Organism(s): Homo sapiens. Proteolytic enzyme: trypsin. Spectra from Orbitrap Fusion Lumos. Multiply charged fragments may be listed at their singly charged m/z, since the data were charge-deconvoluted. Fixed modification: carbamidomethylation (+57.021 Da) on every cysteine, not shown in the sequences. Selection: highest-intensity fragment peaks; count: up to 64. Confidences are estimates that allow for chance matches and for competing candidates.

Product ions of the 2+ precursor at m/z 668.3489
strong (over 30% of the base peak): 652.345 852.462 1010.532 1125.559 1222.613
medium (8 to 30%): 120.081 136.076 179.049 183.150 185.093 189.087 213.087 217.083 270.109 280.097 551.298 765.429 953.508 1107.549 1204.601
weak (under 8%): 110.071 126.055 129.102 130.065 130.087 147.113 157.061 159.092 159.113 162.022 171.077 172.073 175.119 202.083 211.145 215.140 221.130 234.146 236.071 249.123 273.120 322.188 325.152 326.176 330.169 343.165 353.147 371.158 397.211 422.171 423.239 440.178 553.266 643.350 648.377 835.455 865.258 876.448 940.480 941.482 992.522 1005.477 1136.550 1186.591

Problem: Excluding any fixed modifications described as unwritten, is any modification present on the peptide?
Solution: No, nothing to report.

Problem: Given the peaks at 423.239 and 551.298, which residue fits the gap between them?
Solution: The distance between the peaks is 128.059, which fits the residue mass of glutamine (Q), 128.059.

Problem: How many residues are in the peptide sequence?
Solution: Its length is 12 residues.

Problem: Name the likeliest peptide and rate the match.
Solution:
#1 LPDGTSLTQTFR | 99%

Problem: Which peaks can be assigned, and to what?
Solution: Imm-F at 120.081; internal-TS-H2O at 171.077; y1 at 175.119; a2 at 183.150; internal-PD-CO at 185.093; internal-TS at 189.087; b2 at 211.145; internal-PD at 213.087; internal-LT at 215.140; internal-TF-CO at 221.130; internal-TF at 249.123; internal-PDG at 270.109; y2 at 322.188; b3 at 326.176; internal-PDGT at 371.158; y3 at 423.239; y4 at 551.298; b6-H2O at 553.266; y5 at 652.345; y6 at 765.429; y7 at 852.462; y8 at 953.508; y9-H2O at 992.522; y9 at 1010.532; y10-H2O at 1107.549; y10 at 1125.559; y11-H2O at 1204.601; y11 at 1222.613

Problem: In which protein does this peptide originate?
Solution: UBX domain-containing protein 1 (UBXN1, Q04323), residues 220 to 231.

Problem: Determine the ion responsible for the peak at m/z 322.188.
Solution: m/z: 322.188 | Ion: y2 | Description: the last 2 residues (FR), charge 1+